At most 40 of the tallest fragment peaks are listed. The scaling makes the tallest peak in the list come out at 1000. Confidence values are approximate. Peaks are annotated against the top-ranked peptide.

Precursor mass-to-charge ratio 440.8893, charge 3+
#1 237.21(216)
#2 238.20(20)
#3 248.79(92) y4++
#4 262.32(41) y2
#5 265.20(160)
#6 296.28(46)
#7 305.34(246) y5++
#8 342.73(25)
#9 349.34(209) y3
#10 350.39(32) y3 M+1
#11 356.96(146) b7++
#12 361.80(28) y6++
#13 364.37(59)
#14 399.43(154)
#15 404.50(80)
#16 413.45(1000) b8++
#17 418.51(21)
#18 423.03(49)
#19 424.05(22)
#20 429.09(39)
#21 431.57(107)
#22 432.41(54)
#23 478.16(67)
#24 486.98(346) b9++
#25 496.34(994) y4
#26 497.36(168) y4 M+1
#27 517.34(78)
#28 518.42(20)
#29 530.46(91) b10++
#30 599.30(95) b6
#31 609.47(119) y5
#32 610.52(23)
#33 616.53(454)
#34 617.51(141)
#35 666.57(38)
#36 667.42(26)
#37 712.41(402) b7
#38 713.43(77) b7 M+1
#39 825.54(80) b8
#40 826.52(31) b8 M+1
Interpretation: THSSGEILFSSR
Confidence in the match: secure, 99%
Calculated mass: 1319.6470 Da; Precursor mass error: -0.7 ppm; Backbone bonds with an ion: 5 of 11; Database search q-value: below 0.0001; Residues the ladder does not order: T1-E6, S11-R12

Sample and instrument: Organisms in this study: Bathymodiolus thermophilus and Bathymodiolus azoricus. Experimental condition: material: gill tissue. enzyme=trypsin. Expect fragment mass errors of up to 0.5 m/z.